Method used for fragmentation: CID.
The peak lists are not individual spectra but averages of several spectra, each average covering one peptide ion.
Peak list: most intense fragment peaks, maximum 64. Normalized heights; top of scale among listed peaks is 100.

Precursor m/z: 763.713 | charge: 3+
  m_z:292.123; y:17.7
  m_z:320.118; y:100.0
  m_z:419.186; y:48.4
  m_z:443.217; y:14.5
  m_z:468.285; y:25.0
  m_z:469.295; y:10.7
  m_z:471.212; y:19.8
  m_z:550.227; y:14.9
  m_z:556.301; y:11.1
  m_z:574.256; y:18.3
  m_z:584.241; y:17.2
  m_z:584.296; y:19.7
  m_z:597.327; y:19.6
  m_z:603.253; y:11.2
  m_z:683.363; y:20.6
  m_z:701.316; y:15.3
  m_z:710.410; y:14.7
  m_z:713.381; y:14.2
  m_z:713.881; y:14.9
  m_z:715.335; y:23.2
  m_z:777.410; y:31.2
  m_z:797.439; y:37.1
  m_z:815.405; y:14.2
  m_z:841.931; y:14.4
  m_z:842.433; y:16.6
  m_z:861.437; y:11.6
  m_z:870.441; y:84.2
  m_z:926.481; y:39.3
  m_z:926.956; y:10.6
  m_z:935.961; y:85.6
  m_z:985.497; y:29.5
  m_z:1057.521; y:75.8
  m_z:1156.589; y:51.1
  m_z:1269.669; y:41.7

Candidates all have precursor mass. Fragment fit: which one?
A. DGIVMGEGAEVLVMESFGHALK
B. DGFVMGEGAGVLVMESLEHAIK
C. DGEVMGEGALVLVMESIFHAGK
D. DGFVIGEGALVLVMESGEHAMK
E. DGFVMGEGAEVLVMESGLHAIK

B, i.e. DGFVMGEGAGVLVMESLEHAIK.

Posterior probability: 99%
Annotation:
a3	292.123
b3	320.118
b4	419.186
y4	468.285
y4 isotope	469.295
b5	550.227
y5	597.327
y6	710.410
y13^2	713.381
y13^2 isotope	713.881
y15^2	777.410
y7	797.439
y16^2	841.931
y16^2 isotope	842.433
y17-H2O^2	861.437
y17^2	870.441
y8	926.481
y18-H2O^2	926.956
y18^2	935.961
y19^2	985.497
y9	1057.521
y10	1156.589
y11	1269.669